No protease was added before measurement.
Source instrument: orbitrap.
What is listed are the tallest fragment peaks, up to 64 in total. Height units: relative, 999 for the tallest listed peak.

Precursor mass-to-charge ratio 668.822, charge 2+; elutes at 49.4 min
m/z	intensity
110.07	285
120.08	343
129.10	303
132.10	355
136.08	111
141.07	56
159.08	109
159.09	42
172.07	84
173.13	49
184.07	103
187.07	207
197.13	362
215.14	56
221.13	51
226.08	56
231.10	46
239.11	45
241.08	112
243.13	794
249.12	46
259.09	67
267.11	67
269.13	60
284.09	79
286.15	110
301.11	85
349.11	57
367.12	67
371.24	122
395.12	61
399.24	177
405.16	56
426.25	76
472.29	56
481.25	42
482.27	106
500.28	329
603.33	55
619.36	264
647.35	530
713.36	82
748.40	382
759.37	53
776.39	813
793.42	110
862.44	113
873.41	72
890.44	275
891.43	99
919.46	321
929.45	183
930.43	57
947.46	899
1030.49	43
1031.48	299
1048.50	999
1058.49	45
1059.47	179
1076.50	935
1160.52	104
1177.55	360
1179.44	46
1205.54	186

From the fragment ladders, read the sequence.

The 2+ precursor ion, m/z 668.822, has neutral mass 1335.629 Da.

Take a proton (1.007) as the start and read the b series from the N-terminus:
b2 286.15: +285.14 = a mass that would fit E + R, or V + W
b3 399.24: +113.09 = L/I
b4 500.28: +101.04 = T
b5 647.35: +147.07 = F
b6 776.39: +129.04 = E
b7 890.44: +114.05 = N
b8 947.46: +57.02 = G
b9 1076.50: +129.04 = E
b10 1205.54: +129.04 = E
What remains between the final b ion and the whole peptide (MH+, less water)? 113.09 = L/I

Combined: [gap 285.14]LTFENGEEL. These steps give only the mass of each gap. I and L are not distinguished.

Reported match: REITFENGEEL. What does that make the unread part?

- RE: calculated 285.144, observed 285.14
Total: 1335.631 Da calculated, 1335.629 Da from the precursor.

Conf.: firm
Peak assignments: [(120.08, "imm(F)"), (132.10, "y1"), (159.08, "int GE-28"), (172.07, "int NG"), (187.07, "int GE"), (197.13, "int IT-18"), (215.14, "int IT"), (221.13, "int TF-28"), (231.10, "int EE-28"), (241.08, "int EE-18"), (243.13, "y2-18"), (249.12, "int TF"), (259.09, "int EE"), (269.13, "b2-17"), (286.15, "b2"), (301.11, "int ENG"), (371.24, "a3"), (399.24, "b3"), (472.29, "a4"), (482.27, "b4-18"), (500.28, "b4"), (619.36, "a5"), (647.35, "b5"), (748.40, "a6"), (759.37, "b6-17"), (776.39, "b6"), (862.44, "a7"), (873.41, "b7-17"), (890.44, "b7"), (919.46, "a8"), (929.45, "b8-18"), (930.43, "b8-17"), (947.46, "b8"), (1048.50, "a9"), (1058.49, "b9-18"), (1059.47, "b9-17"), (1076.50, "b9"), (1177.55, "a10"), (1205.54, "b10")]